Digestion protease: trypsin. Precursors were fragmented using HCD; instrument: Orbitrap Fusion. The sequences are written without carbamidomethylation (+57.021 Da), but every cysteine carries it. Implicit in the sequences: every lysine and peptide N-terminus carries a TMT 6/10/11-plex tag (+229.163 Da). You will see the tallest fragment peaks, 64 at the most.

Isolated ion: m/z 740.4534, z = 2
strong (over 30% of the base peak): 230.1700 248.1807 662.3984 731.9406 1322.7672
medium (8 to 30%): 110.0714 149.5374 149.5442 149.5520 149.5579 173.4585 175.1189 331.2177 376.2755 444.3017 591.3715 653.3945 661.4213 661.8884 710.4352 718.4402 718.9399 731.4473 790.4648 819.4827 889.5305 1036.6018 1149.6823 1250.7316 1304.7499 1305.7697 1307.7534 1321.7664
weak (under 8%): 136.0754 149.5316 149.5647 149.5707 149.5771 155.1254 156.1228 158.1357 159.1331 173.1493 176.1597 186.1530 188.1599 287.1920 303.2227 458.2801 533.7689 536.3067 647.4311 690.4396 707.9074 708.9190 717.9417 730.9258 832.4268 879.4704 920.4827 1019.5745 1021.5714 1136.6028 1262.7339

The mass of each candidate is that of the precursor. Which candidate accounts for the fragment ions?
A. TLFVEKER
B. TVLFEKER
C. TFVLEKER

A - TLFVEKER.

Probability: 99%
Identified fragments: 175.12 y1 | 661.42 y3 | 790.46 y4 | 889.53 y5 | 1036.60 y6 | 1149.68 y7 | 331.22 b1 | 444.30 b2 | 591.37 b3 | 690.44 b4 | 819.48 b5 | 653.39 b7++ | 1019.57 y6-NH3 | 303.22 a1 | 731.45 precursor-H2O++ | 731.94 precursor-NH3++ | 230.17 intact tag